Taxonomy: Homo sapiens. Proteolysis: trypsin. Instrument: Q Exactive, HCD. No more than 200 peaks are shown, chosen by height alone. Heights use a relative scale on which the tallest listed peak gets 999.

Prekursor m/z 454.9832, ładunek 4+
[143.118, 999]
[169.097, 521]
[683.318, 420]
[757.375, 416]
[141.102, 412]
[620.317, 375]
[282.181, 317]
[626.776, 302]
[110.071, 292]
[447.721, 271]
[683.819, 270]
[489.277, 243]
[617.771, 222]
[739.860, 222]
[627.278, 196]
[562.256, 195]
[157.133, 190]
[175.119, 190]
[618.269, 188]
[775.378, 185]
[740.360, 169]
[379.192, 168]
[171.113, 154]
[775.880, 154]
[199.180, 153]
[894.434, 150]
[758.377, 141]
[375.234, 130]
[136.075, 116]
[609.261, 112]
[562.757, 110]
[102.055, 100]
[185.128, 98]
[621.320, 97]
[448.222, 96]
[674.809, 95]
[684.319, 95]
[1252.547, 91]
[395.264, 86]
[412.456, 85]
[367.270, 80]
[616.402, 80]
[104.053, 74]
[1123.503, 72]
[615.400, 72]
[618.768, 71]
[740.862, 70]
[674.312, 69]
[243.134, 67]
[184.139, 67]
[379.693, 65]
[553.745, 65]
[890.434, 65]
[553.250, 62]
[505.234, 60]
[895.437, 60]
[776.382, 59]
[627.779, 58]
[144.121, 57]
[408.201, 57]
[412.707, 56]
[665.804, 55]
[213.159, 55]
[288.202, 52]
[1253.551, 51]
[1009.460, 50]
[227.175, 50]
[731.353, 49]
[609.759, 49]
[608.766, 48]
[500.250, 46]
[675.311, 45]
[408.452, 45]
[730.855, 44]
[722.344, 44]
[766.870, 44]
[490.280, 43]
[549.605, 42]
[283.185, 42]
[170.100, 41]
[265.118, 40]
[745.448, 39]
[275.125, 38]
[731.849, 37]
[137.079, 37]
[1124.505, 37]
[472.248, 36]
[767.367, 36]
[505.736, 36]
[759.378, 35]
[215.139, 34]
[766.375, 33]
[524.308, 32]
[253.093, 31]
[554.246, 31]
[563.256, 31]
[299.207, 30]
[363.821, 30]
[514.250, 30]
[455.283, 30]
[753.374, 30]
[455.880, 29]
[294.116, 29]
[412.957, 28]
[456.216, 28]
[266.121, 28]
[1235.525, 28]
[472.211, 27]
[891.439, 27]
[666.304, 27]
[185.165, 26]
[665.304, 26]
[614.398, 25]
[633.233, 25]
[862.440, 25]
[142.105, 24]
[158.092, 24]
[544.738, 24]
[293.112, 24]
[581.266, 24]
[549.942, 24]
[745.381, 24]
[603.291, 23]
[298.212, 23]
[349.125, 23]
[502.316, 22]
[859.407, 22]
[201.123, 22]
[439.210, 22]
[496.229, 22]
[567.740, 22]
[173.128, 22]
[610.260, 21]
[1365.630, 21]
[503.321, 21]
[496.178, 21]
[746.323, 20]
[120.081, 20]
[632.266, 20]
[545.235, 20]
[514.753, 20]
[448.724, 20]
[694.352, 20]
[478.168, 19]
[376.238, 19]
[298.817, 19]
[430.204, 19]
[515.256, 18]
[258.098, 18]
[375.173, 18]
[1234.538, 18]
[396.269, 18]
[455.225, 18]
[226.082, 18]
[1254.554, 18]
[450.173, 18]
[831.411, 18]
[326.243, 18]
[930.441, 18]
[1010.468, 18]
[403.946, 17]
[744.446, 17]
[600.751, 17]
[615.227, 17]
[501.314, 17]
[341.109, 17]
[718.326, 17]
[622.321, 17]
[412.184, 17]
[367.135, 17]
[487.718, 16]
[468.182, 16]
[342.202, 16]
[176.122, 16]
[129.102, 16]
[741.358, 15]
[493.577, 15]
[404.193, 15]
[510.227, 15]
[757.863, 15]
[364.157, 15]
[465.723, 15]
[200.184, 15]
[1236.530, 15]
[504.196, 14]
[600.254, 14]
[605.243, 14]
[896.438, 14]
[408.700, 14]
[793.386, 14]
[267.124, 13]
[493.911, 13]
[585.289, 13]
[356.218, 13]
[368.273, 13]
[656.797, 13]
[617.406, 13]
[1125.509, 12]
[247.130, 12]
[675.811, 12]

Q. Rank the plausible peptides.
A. GIPALIENDHHMNSIR (confidence 0.99)

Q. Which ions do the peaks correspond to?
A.
| m/z | ion |
|---|---|
| 175.119 | y1+ |
| 288.202 | y2+ |
| 375.234 | y3+ |
| 489.277 | y4+ |
| 620.317 | y5+ |
| 757.375 | y6+ |
| 379.192 | y6++ |
| 894.434 | y7+ |
| 447.721 | y7++ |
| 298.817 | y7+++ |
| 1009.460 | y8+ |
| 505.234 | y8++ |
| 1123.503 | y9+ |
| 562.256 | y9++ |
| 375.173 | y9+++ |
| 1252.547 | y10+ |
| 626.776 | y10++ |
| 1365.630 | y11+ |
| 683.318 | y11++ |
| 739.860 | y12++ |
| 493.577 | y12+++ |
| 775.378 | y13++ |
| 549.605 | y14+++ |
| 412.456 | y14++++ |
| 171.113 | b2+ |
| 158.092 | y1-NH3+ |
| 472.248 | y4-NH3+ |
| 603.291 | y5-NH3+ |
| 439.210 | y7-NH3++ |
| 496.229 | y8-H2O++ |
| 553.250 | y9-H2O++ |
| 553.745 | y9-NH3++ |
| 1234.538 | y10-H2O+ |
| 1235.525 | y10-NH3+ |
| 617.771 | y10-H2O++ |
| 674.312 | y11-H2O++ |
| 674.809 | y11-NH3++ |
| 730.855 | y12-H2O++ |
| 731.353 | y12-NH3++ |
| 766.375 | y13-H2O++ |
| 766.870 | y13-NH3++ |
| 143.118 | a2+ |
| 141.102 | PA-CO internal |
| 157.133 | AL-CO internal |
| 169.097 | PA internal |
| 173.128 | SI-CO internal |
| 185.128 | AL internal |
| 199.180 | LI-CO internal |
| 201.123 | SI internal |
| 215.139 | IE-CO internal |
| 227.175 | LI internal |
| 243.134 | IE internal |
| 247.130 | HH-CO internal |
| 253.093 | DH internal |
| 275.125 | HH internal |
| 282.181 | IPA internal |
| 298.212 | ALI internal |
| 356.218 | LIE internal |
| 367.135 | NDH internal |
| 395.264 | IPAL internal |
| 496.178 | ENDH internal |
| 504.196 | NDHH internal |
| 524.308 | PALIE internal |
| 102.055 | imm E |
| 104.053 | imm M |
| 110.071 | imm H |
| 142.105 | PA-CO internal M+1 |
| 144.121 | a2+ M+1 |
| 170.100 | PA internal M+1 |
| 176.122 | y1+ M+1 |
| 200.184 | LI-CO internal M+1 |
| 283.185 | IPA internal M+1 |
| 376.238 | y3+ M+1 |
| 379.693 | y6++ M+1 |
| 396.269 | IPAL internal M+1 |
| 412.707 | y14++++ M+1 |
| 412.957 | y14++++ M+2 |
| 448.222 | y7++ M+1 |
| 448.724 | y7++ M+2 |
| 490.280 | y4+ M+1 |
| 493.911 | y12+++ M+1 |
| 505.736 | y8++ M+1 |
| 549.942 | y14+++ M+1 |
| 554.246 | y9-NH3++ M+1 |
| 562.757 | y9++ M+1 |
| 563.256 | y9++ M+2 |
| 618.269 | y10-H2O++ M+1 |
| 618.768 | y10-H2O++ M+2 |
| 621.320 | y5+ M+1 |
| 622.321 | y5+ M+2 |
| 627.278 | y10++ M+1 |
| 627.779 | y10++ M+2 |
| 675.311 | y11-NH3++ M+1 |
| 675.811 | y11-NH3++ M+2 |
| 683.819 | y11++ M+1 |
| 684.319 | y11++ M+2 |
| 731.849 | y12-NH3++ M+1 |
| 740.360 | y12++ M+1 |
| 740.862 | y12++ M+2 |
| 741.358 | y12++ M+3 |
| 758.377 | y6+ M+1 |
| 759.378 | y6+ M+2 |
| 767.367 | y13-NH3++ M+1 |
| 775.880 | y13++ M+1 |
| 776.382 | y13++ M+2 |
| 895.437 | y7+ M+1 |
| 896.438 | y7+ M+2 |
| 1010.468 | y8+ M+1 |
| 1124.505 | y9+ M+1 |
| 1125.509 | y9+ M+2 |
| 1236.530 | y10-NH3+ M+1 |
| 1253.551 | y10+ M+1 |
| 1254.554 | y10+ M+2 |